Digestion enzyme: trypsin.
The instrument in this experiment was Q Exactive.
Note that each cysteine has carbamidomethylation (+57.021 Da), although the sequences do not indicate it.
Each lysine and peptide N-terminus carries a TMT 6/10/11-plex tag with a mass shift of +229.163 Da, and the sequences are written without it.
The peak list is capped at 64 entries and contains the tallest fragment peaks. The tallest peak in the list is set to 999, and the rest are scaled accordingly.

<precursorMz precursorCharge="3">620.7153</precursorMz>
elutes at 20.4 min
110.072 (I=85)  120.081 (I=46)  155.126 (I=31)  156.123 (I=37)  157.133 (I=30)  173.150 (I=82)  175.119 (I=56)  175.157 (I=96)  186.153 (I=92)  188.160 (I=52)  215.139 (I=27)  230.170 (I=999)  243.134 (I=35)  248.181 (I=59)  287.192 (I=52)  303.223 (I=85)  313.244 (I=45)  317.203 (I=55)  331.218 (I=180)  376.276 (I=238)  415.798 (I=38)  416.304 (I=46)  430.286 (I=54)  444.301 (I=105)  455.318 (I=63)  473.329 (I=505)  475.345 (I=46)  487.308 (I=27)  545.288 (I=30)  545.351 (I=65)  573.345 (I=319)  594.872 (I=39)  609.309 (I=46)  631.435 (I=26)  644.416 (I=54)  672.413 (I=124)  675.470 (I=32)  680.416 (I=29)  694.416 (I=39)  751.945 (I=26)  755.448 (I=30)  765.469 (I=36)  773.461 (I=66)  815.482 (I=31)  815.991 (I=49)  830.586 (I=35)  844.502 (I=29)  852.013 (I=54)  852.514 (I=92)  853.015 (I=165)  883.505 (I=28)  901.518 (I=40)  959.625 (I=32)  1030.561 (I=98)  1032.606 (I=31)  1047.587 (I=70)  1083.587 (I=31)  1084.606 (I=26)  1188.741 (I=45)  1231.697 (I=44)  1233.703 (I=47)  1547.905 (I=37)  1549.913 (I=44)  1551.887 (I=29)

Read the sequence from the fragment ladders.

With a charge of 3+, the precursor at m/z 620.7153 amounts to 1859.124 Da as a neutral molecule.

Reading the y ions from the C-terminus, with water plus a proton (19.018) as the start:
y1 376.276: +357.258 = K(+229.16)
y2 473.329: +97.053 = P
y3 830.586: +357.257 = K(+229.16)
y4 959.625: +129.039 = E
y6 1188.741: +229.116 = a gap consistent with Q + T
Spacing between the final y ion and MH+: 671.39 = a stretch of undetermined residues

b series (read from the N-terminus; start 1.007, a proton):
b1 331.218: +330.211 = T with the terminal +229.16
b2 444.301: +113.083 = L/I
b3 573.345: +129.044 = E
b4 672.413: +99.068 = V
b5 773.461: +101.048 = T
b6 901.518: +128.057 = Q
b7 1030.561: +129.043 = E
Interval from the last b ion to the full peptide (MH+ less H2O): 811.56 = a stretch of undetermined residues

Calculated mass 1859.134 Da; matched peptide TLEVTQEKPK. Caveat: nothing in these steps tells L from I.

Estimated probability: 99%
Fragment matches: 215.139 (internal LE-CO), 230.170 (cleaved tag), 243.134 (internal LE), 303.223 (a1), 331.218 (b1), 376.276 (y1), 415.798 (y3 2+), 416.304 (a2), 444.301 (b2), 455.318 (y2-H2O), 473.329 (y2), 487.308 (internal EK), 545.351 (a3), 573.345 (b3), 594.872 (y6 2+), 644.416 (a4), 672.413 (b4), 694.416 (b8 2+), 755.448 (b5-H2O), 765.469 (y9 2+), 773.461 (b5), 830.586 (y3), 883.505 (b6-H2O), 901.518 (b6), 959.625 (y4), 1030.561 (b7), 1188.741 (y6)